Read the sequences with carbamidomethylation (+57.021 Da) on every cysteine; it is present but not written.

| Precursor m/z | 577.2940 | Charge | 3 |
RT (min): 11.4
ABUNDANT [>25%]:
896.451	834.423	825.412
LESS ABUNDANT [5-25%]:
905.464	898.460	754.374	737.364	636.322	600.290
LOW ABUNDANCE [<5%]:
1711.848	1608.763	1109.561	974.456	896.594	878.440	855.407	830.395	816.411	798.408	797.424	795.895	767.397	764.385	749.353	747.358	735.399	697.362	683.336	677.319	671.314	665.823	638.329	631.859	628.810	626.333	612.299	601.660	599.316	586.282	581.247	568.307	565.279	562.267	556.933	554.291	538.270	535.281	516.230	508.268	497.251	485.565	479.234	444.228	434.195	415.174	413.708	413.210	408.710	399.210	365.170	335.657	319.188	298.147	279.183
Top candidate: AAEKPAEGAAPTTDTTAK (secure)
Modified residues: none
Formula: C72H120N20O29
Monoisotopic mass: 1728.8530 Da
Share of listed intensity explained: 70%
Bond coverage: 9 of 17
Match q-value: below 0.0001
Source protein: cytochrome-c oxidase (SAMN05444388_101275, A0A1M6RCL9)
Position in protein: 357-374
Organism: Flavobacterium johnsoniae
Neutral mass: 1728.860 Da
Order not fixed by the main ion series: A1-K4, P5-A6, D14-K18
Annotated peaks: y(5) at 535.281 | y(6) at 636.322 | y(7) at 737.364 | y(8) at 834.423 | y(9) at 905.464 | y(14)^2+ at 665.823 | b(6) at 568.307 | b(7) at 697.362 | b(8) at 754.374 | b(9) at 825.412 | b(9)^2+ at 413.210 | b(10) at 896.451 | b(11)^2+ at 497.251 | y(8)-H2O at 816.411 | y(8)-H2O^2+ at 408.710 | y(9)-H2O^2+ at 444.228 | b(10)-H2O at 878.440 | PTTDT internal at 516.230

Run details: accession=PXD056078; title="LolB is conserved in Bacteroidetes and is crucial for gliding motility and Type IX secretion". Species of origin: Flavobacterium johnsoniae. Digestion enzyme: trypsin. Spectrometer: timsTOF Pro.